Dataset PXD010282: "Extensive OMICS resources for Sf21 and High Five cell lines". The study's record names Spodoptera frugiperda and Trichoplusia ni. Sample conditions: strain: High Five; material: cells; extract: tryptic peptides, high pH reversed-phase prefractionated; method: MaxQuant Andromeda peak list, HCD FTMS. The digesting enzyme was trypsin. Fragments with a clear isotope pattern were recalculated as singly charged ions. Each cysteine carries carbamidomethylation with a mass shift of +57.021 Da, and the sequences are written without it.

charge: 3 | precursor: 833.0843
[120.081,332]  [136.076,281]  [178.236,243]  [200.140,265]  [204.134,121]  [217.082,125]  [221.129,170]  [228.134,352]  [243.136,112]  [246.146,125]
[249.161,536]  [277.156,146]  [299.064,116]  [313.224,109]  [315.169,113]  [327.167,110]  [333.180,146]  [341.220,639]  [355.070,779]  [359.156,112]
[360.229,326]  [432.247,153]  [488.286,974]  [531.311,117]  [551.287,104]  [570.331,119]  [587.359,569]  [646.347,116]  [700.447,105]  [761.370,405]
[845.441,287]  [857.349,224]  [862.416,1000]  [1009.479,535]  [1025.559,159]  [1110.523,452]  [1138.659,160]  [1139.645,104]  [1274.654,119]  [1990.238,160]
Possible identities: {"YIEPTQITQEALTFTN[+0.9840]DVVEGK": "99%"}
Calculated mass: 2496.2272 Da
Precursor mass error: +1.6 ppm
Cleavages seen: 11 of 21
Order taken from the database: Y1-I2, E3-I7, T8-L12, G21-K22
Annotation:
ion	m/z
y2	204.134
y3	333.180
y4	432.247
y5	531.311
y6	646.347
y7	761.370
y8	862.416
y9	1009.479
y10	1110.523
b2	277.156
b7	845.441
y3-H2O	315.169
a2	249.161
internal TN[+0.9840]	217.082
internal IE	243.136
internal PTQ	327.167
internal TQE	359.156
immonium F	120.081
immonium Y	136.076